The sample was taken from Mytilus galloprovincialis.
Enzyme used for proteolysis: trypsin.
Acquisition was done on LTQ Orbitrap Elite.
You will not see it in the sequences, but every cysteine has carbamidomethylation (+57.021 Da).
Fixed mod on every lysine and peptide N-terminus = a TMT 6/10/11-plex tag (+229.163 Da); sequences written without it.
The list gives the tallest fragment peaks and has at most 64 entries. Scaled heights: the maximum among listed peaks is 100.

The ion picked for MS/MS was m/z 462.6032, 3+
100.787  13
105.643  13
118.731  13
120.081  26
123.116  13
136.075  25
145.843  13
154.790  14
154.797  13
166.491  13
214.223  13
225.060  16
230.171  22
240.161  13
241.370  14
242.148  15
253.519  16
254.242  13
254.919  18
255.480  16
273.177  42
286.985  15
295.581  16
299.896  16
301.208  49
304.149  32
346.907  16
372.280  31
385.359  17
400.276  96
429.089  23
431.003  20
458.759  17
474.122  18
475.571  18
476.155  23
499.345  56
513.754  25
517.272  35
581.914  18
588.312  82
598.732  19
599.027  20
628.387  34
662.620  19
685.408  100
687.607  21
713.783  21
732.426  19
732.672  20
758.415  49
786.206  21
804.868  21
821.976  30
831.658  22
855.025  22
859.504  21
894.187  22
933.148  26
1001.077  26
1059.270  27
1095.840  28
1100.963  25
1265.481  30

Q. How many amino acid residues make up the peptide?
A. It has 11 residues.

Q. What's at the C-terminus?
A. R (arginine).

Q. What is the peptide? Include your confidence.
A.
1. AVVEGIADQVR 0.99

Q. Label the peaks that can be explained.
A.
ion	m/z
tag ion	230.171
int. GIA	242.148
b1	301.208
a2	372.280
b2	400.276
b3	499.345
y4	517.272
y5	588.312
b4	628.387
b5	685.408
y7	758.415

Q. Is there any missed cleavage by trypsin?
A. The peptide contains none.

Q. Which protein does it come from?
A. Tyrosine-protein kinase shark (MGAL_10B045549, A0A8B6FTS3), residues 167 to 177.